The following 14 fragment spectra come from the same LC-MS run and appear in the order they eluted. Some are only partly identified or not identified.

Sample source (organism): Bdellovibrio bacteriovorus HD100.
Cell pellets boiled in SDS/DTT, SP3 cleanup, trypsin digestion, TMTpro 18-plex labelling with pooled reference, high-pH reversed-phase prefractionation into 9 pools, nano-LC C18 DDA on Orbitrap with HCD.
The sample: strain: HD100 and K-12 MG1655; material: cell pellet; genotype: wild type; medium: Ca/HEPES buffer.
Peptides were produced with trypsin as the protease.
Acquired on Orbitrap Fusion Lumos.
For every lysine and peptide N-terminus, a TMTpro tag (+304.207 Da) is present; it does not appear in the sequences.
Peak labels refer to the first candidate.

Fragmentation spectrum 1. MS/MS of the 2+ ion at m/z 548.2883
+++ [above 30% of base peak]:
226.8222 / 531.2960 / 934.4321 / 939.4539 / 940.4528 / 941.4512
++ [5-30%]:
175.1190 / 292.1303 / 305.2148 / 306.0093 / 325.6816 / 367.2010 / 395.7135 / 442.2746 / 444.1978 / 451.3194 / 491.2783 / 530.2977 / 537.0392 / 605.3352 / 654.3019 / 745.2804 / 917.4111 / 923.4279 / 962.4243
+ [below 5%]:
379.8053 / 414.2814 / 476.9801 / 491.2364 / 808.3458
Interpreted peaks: none made
Peptide call: unknown

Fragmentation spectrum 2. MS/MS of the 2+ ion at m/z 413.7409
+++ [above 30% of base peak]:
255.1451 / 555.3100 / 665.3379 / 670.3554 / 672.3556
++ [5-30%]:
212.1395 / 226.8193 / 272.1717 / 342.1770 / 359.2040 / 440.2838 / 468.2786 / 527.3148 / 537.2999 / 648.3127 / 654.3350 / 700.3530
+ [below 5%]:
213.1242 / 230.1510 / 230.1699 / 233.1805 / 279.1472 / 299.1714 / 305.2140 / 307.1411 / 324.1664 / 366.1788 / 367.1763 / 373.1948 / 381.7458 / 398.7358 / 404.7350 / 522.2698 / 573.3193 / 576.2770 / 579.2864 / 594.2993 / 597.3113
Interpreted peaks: none made
Peptide call: no confident match

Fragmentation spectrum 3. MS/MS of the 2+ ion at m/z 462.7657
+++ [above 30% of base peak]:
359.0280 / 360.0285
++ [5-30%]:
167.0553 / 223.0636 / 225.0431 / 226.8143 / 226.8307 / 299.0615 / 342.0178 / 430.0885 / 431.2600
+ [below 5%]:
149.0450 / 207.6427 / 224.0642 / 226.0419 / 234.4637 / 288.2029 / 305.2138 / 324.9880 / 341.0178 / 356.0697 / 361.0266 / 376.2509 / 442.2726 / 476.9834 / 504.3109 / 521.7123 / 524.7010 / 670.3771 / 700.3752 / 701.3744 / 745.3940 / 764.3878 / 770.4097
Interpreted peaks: none made
Peptide call: unknown

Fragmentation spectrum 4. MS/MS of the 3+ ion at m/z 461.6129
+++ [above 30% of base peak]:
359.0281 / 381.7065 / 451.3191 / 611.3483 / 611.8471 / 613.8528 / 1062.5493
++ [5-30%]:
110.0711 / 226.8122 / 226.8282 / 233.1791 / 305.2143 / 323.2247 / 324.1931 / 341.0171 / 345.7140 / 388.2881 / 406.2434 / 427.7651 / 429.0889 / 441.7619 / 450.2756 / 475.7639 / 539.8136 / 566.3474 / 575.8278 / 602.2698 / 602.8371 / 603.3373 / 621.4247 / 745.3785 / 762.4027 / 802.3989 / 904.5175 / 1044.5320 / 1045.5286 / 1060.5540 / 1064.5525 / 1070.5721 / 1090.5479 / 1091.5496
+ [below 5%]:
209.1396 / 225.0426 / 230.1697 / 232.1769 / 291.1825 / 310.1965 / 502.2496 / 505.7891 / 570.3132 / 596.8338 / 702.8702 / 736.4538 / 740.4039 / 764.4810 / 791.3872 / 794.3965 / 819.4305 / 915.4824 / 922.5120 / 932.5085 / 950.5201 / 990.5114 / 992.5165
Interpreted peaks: 381.71 (b4++), 451.32 (y1+), 621.42 (y3+), 305.21 (intact tag), 762.40 (b4+), 904.52 (a6+), 745.38 (b4-NH3+), 324.19 (b3++), 932.51 (b6+), 736.45 (y4+), 922.51 (y6+), 915.48 (b6-NH3+)
Peptide call: RGEDAVK [outside chance]

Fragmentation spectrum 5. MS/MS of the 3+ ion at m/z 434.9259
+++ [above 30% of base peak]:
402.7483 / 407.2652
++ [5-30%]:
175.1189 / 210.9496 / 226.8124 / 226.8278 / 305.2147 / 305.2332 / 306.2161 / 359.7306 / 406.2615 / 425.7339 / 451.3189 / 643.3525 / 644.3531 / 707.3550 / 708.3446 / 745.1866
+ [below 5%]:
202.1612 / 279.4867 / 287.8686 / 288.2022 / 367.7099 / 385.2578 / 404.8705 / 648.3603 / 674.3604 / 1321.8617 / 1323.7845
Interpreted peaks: none made
Peptide call: none found

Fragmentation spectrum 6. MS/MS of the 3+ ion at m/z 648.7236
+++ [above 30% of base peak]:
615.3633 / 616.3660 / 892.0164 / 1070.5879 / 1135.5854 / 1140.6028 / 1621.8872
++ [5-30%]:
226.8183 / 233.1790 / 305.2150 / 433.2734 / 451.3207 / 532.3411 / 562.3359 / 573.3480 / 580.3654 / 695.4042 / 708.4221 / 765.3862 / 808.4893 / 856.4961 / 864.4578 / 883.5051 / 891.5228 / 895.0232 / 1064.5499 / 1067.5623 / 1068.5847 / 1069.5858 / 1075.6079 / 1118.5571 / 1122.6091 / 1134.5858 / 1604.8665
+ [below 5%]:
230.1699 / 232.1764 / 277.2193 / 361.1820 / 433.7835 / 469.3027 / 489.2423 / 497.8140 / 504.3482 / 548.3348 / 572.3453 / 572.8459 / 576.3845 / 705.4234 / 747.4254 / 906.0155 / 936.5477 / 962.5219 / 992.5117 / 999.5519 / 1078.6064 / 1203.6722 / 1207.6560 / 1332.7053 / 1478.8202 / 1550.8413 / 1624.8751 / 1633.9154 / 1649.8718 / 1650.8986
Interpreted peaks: 451.32 (y1+), 580.37 (y2+), 305.22 (intact tag), 1078.61 (y7+), 747.43 (b8++), 433.78 (b2++), 1207.66 (y8+)
Peptide call: KEDGVNLEK [outside chance]
Likely interfering peptide: QVYIQADR (2+), giving 361.18 (y3+), 489.24 (y4+), 532.34 (b2+), 695.40 (b3+), 765.39 (y6+), 808.49 (b4+), 864.46 (y7+), 936.55 (b5+), 1122.61 (b7+)

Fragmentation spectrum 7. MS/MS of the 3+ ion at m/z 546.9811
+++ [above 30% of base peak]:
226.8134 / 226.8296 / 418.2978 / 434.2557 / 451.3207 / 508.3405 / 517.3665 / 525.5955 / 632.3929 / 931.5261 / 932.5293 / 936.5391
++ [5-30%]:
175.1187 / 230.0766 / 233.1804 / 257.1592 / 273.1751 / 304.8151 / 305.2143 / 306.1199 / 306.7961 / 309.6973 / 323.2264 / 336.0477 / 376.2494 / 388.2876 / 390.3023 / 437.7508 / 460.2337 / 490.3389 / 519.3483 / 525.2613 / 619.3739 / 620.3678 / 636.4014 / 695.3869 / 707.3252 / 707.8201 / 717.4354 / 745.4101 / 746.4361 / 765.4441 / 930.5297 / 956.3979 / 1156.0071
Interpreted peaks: 418.30 (b1+), 508.34 (y2+), 517.37 (b2+), 632.39 (b3+), 451.32 (y1+), 636.40 (y3+), 746.44 (b4+), 619.37 (y3-NH3+), 390.30 (a1+), 305.21 (intact tag), 765.44 (y4+)
Peptide call: LVDNQEQGK [secure]
Mods: only the fixed ones
Explained intensity: 36%
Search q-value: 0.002
Order taken from the database: none

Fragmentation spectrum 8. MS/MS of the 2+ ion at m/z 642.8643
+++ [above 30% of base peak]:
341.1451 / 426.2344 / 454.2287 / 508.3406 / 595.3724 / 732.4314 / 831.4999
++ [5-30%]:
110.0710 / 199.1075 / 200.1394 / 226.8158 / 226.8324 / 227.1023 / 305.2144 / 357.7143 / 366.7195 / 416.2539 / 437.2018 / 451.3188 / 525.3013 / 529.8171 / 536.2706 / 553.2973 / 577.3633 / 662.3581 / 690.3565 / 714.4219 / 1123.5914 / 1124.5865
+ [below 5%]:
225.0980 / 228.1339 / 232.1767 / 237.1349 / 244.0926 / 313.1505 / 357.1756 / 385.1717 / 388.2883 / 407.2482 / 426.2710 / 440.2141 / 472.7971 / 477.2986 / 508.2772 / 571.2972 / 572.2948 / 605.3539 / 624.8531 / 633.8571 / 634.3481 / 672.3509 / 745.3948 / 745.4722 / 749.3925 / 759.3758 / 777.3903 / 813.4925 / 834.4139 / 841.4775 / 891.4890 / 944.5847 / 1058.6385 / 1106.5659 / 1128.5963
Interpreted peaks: none made
Peptide call: no reliable match

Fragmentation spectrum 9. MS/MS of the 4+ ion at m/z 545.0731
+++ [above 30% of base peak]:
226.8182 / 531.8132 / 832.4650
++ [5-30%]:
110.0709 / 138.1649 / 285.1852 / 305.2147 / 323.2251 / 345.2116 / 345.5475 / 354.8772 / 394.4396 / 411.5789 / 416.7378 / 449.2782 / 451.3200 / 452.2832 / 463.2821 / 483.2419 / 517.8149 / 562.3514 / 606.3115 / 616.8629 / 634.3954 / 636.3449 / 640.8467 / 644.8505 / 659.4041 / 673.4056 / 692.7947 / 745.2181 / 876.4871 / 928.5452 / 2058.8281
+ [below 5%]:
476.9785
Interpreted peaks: 832.47 (b4+), 411.58 (y5+++), 451.32 (y1+), 616.86 (y5++), 305.21 (intact tag), 416.74 (b4++), 673.41 (y6++), 449.28 (y6+++)
Peptide call: QRNELMKSMK [uncertain]

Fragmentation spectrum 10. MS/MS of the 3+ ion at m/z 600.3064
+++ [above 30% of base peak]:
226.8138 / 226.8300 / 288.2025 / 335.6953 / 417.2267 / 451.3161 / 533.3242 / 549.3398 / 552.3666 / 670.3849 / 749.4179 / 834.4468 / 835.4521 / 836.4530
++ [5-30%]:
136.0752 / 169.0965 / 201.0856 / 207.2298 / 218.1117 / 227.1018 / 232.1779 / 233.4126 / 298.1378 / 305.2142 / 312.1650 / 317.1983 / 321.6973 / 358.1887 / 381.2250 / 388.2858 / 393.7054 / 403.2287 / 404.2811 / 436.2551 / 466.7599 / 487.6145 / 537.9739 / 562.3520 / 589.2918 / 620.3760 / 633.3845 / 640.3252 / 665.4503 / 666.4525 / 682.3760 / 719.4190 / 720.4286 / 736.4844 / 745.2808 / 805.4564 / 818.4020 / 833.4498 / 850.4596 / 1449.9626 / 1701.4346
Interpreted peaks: 288.20 (y2+), 549.34 (b2+), 749.42 (b4+), 620.38 (b3+), 436.26 (b1+), 818.40 (y7+), 403.23 (y3+), 589.29 (y5+), 305.21 (intact tag), 850.46 (b5+)
Peptide call: MLAETMTQDADIR [probable]
Mods: only the fixed ones
Explained intensity: 18%
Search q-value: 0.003
Order taken from the database: T7-Q8, D9-A10, I12-R13

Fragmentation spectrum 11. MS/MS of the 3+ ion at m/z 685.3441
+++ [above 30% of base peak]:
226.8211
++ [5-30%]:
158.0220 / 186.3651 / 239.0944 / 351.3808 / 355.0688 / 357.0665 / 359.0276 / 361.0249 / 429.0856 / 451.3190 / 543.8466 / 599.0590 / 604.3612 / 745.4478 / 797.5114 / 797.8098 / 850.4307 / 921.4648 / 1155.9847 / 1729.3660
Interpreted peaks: none made
Peptide call: not identified

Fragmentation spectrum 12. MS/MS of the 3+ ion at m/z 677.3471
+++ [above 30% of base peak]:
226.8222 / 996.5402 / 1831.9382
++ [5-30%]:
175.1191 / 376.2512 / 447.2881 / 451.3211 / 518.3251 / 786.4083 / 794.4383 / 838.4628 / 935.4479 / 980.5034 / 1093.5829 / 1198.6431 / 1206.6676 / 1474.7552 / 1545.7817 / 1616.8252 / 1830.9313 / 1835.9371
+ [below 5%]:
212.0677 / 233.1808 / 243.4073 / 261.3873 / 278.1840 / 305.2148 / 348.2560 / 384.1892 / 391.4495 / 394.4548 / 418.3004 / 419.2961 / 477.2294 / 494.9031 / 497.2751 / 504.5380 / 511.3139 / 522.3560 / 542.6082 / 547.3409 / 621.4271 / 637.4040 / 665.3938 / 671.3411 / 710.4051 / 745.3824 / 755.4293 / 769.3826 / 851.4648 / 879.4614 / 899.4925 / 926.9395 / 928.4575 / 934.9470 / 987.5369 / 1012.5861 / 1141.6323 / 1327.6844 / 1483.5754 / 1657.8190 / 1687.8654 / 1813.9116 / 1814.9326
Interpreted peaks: none made
Peptide call: none found

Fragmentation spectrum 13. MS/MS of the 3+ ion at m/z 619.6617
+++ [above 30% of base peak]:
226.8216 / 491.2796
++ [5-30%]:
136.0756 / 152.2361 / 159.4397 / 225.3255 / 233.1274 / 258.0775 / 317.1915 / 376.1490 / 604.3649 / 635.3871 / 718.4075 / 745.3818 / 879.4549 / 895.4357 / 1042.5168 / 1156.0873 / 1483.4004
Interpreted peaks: 491.28 (b2+), 879.45 (y7+), 718.41 (b4+), 604.36 (b3+), 1042.52 (y8+), 376.15 (int. PYD), 136.08 (immonium Y), 635.39 (y5+)
Peptide call: ADLNPYDESIFIR [secure]
Mods: only the fixed ones
Explained intensity: 42%
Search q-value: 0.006
Order taken from the database: A1-D2, D7-E8, S9-R13

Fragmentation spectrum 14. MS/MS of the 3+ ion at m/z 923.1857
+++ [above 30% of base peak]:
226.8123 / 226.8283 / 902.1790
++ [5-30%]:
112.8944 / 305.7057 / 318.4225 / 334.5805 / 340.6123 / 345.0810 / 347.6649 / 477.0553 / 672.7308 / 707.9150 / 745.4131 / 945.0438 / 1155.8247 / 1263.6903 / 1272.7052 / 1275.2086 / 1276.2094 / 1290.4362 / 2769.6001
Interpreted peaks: none made
Peptide call: none found